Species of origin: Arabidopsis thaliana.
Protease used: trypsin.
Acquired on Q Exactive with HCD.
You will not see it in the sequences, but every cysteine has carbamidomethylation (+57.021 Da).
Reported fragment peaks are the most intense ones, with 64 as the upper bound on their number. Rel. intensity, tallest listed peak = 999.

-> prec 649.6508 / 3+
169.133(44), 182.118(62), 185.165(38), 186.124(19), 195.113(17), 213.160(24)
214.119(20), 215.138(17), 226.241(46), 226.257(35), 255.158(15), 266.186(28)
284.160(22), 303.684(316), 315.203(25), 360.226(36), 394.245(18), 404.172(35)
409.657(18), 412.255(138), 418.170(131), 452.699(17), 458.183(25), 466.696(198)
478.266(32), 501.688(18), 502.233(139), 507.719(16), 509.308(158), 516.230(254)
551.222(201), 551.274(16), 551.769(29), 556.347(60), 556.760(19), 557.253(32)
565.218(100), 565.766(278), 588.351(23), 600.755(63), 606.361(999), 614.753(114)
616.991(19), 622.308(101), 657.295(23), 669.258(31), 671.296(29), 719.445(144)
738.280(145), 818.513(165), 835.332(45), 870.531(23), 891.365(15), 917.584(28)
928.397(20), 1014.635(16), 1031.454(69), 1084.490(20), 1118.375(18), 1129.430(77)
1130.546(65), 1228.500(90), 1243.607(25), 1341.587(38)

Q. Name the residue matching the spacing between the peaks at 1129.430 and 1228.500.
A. The residue matching the gap of 99.070 is valine (V), residue mass 99.068.

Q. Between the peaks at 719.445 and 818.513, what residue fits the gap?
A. A gap of 99.068 fits valine (V), residue mass 99.068.

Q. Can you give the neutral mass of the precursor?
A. The m/z less the proton mass (1.00728), all multiplied by 3, is 1945.931 Da.

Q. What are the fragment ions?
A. 185.165 [int VI-28], 195.113 [int PP], 213.160 [int VI], 255.158 [y5^2+], 303.684 [y6^2+], 315.203 [y3], 360.226 [y7^2+], 394.245 [y4-18], 412.255 [y4], 418.170 [b9-98^2+], 466.696 [b10-98^2+], 509.308 [y5], 516.230 [b11-98^2+], 556.347 [y11^2+], 565.218 [b11^2+], 565.766 [b12-98^2+], 606.361 [y6], 614.753 [b12^2+], 616.991 [precursor-98^3+], 622.308 [b13-98^2+], 669.258 [b7], 671.296 [b13^2+], 719.445 [y7], 738.280 [b8-98], 818.513 [y8], 835.332 [b9-98], 917.584 [y9], 1014.635 [y10], 1031.454 [b11-98], 1129.430 [b11], 1228.500 [b12], 1243.607 [b13-98], 1341.587 [b13]

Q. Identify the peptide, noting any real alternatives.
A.
1. GGDSHSQS(+79.97)PPVVIPPPPAK (prob. 0.98)

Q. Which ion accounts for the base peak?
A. The peak at m/z 606.361 is the ion y6, which here means the last 6 residues (PPPPAK), charge 1+.

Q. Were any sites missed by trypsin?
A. No, none.